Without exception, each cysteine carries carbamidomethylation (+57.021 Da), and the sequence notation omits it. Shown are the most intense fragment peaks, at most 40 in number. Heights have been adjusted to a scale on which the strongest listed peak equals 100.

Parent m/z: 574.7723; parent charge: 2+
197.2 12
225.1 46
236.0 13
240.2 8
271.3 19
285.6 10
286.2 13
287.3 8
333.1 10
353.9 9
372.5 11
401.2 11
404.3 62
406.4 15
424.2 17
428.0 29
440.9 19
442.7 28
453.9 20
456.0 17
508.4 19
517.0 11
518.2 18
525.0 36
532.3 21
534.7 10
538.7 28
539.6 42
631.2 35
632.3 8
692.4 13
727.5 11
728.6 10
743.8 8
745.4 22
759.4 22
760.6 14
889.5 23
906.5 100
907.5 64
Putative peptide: (fo)-ITM(ox)QNLNDR
Conf.: uncertain, 45%
Could also be: (fo)-LTM(ox)QNLNDR - uncertain, 45%; none of these - outside chance, 10%
The I/L forms fit the peaks equally well.
Observed mass: 1147.530 Da
Ion assignments under the best match:
197.2 12 unknown
225.1 46 b2-H2O
236.0 13 unknown
240.2 8 unknown
271.3 19 unknown
285.6 10 unknown
286.2 13 unknown
287.3 8 unknown
333.1 10 unknown
353.9 9 unknown
372.5 11 unknown
401.2 11 unknown
404.3 62 y3
406.4 15 unknown
424.2 17 unknown
428.0 29 unknown
440.9 19 unknown
442.7 28 unknown
453.9 20 y7^2
456.0 17 unknown
508.4 19 unknown
517.0 11 unknown
518.2 18 b4
525.0 36 unknown
532.3 21 unknown
534.7 10 unknown
538.7 28 unknown
539.6 42 unknown
631.2 35 y5
632.3 8 unknown
692.4 13 unknown
727.5 11 unknown
728.6 10 unknown
743.8 8 unknown
745.4 22 b6
759.4 22 y6
760.6 14 unknown
889.5 23 y7-NH3
906.5 100 y7
907.5 64 y7+i

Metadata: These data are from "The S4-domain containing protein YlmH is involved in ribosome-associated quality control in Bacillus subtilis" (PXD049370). Sample from Bacillus subtilis subsp. subtilis str. 168. Sample conditions: strain: 168; material: cells; medium: LB; extract: anti-FLAG affinity pull-down, in-gel tryptic digest. Proteolysis: trypsin. MS used: Q Exactive Plus. Expect fragment mass errors of up to 0.5 m/z.